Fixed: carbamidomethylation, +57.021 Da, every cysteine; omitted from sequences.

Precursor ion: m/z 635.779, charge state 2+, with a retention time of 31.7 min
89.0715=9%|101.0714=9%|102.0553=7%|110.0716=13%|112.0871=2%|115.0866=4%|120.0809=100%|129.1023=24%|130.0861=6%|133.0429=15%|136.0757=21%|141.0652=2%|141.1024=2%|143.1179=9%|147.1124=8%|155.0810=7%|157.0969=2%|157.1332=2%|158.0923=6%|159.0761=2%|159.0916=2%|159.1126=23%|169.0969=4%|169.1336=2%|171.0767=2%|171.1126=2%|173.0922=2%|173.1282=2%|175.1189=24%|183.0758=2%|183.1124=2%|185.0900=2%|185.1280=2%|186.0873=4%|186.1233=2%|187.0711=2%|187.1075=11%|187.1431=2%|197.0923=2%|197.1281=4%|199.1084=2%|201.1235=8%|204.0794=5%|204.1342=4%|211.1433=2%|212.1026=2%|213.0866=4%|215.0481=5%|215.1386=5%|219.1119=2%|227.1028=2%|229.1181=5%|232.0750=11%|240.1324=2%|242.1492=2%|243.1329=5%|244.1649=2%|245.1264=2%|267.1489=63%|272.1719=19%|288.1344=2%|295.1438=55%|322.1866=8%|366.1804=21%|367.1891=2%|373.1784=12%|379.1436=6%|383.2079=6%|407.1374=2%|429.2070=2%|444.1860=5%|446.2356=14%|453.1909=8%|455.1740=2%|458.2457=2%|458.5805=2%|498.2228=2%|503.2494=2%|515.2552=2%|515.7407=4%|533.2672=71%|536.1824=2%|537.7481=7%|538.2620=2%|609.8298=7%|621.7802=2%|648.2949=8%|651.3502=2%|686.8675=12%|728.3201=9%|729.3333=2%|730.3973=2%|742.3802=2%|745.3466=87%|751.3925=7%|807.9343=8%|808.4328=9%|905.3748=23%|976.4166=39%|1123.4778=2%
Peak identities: y1 +R (175.1189) | y4 +PSS (446.2356) | y5 +S (533.2672) | y6 +D (648.2949) | y7 +P (745.3466) | y7²⁺ (373.1784) | y8 +C (905.3748) | y8²⁺ (453.1909) | y9 +A (976.4166) | y10 +F (1123.4778) | b2 +FF (295.1438) | b3 +A (366.1804) | y1-NH3 (158.0923) | y2-NH3 (245.1264) | y4-NH3 (429.2070) | y5-H2O (515.2552) | y7-NH3 (728.3201) | y8-H2O²⁺ (444.1860) | a2 (267.1489) | internal SP-CO (157.0969) | internal SP (185.0900) | internal AC-CO (204.0794) | internal PD (213.0866) | internal FA (219.1119) | internal AC (232.0750) | internal FAC (379.1436) | imm. R-NH3 (112.0871) | imm. F (120.0809) | imm. C(cam) (133.0429)
Peptide call: FFACPDSPSSR (99%)
PTMs: only the fixed ones
Molecular formula: C55H79N15O18S
Monoisotopic mass: 1269.5448 Da
Protein: Uncharacterized protein (PTTT1_LOCUS46746, A0A8J9X843)
Position in protein: 16-26
Precursor neutral mass: 1269.543 Da
Order not fixed by the main ion series: P8-S10

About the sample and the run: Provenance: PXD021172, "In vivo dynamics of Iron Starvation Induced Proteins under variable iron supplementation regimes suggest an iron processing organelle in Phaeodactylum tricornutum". The sample was prepared from Phaeodactylum tricornutum. Experimental condition: material: cells. Protease for the digest: trypsin. Spectrometer: Q Exactive Plus.